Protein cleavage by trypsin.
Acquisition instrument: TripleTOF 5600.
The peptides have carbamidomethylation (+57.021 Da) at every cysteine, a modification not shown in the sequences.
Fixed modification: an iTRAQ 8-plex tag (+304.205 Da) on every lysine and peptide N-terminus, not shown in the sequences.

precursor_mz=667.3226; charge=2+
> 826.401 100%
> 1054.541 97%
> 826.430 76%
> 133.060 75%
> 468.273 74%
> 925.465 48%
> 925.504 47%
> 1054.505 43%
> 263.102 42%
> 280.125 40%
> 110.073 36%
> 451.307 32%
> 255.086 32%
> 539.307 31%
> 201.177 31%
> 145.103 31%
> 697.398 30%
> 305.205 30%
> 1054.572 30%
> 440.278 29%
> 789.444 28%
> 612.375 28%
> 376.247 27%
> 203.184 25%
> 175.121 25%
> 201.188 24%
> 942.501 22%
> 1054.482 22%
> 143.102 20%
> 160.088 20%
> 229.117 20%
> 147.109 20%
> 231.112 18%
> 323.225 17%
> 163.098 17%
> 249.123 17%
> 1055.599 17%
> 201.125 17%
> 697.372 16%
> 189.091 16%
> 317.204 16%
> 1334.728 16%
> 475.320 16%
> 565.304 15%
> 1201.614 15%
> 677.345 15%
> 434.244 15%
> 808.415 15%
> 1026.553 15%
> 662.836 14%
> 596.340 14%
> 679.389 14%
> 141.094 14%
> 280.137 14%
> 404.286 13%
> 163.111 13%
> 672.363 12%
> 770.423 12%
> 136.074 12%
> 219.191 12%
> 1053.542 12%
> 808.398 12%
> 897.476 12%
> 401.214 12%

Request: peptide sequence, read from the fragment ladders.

Precursor record: m/z 667.3226 | charge 2+ | neutral mass 1332.631 Da.

b ions read from the N-terminal end; the starting point is a proton (1.007):
b1 468.273: +467.266 = Y with the terminal +304.21
b2 539.307: +71.034 = A
b3 596.340: +57.033 = G
b4 697.372: +101.032 = T
b5 826.430: +129.058 = E
b6 925.504: +99.074 = V
b7 1054.541: +129.037 = E
b8 1201.614: +147.073 = F
Taking water and the last b ion from MH+ leaves 114.01 = N

This spectrum was matched to YAGTEVEFN, which has a computed mass of 1332.650 Da.

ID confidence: near certain
Peak annotations: {"y_1+": 133.060, "y_2+": 280.125, "b_1+": 468.273, "b_2+": 539.307, "b_3+": 596.340, "b_4+": 697.372, "b_5+": 826.430, "b_6+": 925.504, "b_7+": 1054.541, "b_8+": 1201.614, "y_2-NH3+": 263.102, "b_5-H2O+": 808.415, "a_1+": 440.278, "Imm-Y": 136.074}